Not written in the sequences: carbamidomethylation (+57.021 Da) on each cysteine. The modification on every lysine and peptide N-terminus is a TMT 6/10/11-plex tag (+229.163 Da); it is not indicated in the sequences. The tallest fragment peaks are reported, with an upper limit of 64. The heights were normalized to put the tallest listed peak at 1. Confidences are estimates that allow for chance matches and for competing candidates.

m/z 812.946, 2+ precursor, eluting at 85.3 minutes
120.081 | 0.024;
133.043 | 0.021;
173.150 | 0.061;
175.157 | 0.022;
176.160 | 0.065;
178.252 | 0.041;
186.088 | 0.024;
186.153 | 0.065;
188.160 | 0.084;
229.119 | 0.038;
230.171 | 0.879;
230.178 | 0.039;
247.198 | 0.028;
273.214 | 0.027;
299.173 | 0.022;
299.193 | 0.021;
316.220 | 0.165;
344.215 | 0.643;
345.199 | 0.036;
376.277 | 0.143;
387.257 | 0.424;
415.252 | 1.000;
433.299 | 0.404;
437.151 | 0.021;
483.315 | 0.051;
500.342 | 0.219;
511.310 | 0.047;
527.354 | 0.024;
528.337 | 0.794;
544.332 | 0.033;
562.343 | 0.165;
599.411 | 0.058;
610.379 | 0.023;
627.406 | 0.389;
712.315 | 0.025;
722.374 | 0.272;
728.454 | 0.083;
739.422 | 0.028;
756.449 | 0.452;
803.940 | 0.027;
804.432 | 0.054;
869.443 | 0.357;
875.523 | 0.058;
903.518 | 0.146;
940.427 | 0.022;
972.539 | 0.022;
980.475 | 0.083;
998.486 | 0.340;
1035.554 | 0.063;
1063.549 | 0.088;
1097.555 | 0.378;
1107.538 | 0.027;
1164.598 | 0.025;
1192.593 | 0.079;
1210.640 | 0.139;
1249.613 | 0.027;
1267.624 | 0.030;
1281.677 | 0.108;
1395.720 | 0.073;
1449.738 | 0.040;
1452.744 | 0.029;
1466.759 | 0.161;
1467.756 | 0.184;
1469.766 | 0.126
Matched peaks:
- 376.277: y1 +K
- 433.299: y2 +G
- 562.343: y3 +E
- 722.374: y4 +C
- 869.443: y5 +F
- 998.486: y6 +E
- 1097.555: y7 +V
- 1210.640: y8 +I
- 1281.677: y9 +A
- 344.215: b1 +N
- 415.252: b2 +A
- 528.337: b3 +I
- 627.406: b4 +V
- 756.449: b5 +E
- 903.518: b6 +F
- 1063.549: b7 +C
- 1192.593: b8 +E
- 1249.613: b9 +G
- 544.332: y3-H2O
- 980.475: y6-H2O
- 511.310: b3-NH3
- 610.379: b4-NH3
- 739.422: b5-NH3
- 316.220: a1
- 387.257: a2
- 500.342: a3
- 599.411: a4
- 728.454: a5
- 875.523: a6
- 1035.554: a7
- 1164.598: a8
- 803.940: parent-H2O++
- 804.432: parent-NH3++
- 229.119: int(VE)
- 437.151: int(EFC)
- 120.081: imm(F)
- 133.043: imm(C(cam))
- 230.171: cleaved tag
Sequence: NAIVEFCEGK
Conf.: 0.99
Next best: none in contention
Modifications: only the fixed ones; Monoisotopic mass: 1623.8696 Da; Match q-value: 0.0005; Organism: Desulfitobacterium hafniense; Precursor neutral mass: 1623.877 Da; Termini: one end was not made by the enzyme; Residues whose order the peaks leave open: none

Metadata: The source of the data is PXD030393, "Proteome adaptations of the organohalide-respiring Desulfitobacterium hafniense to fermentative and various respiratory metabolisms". Species: Desulfitobacterium hafniense DCB-2. Experimental condition: strain: DCB-2; material: cells; extract: OFF-Gel peptide fraction; fraction: 02. Digested with trypsin. Fragmentation by HCD; spectra measured on Orbitrap Fusion Lumos.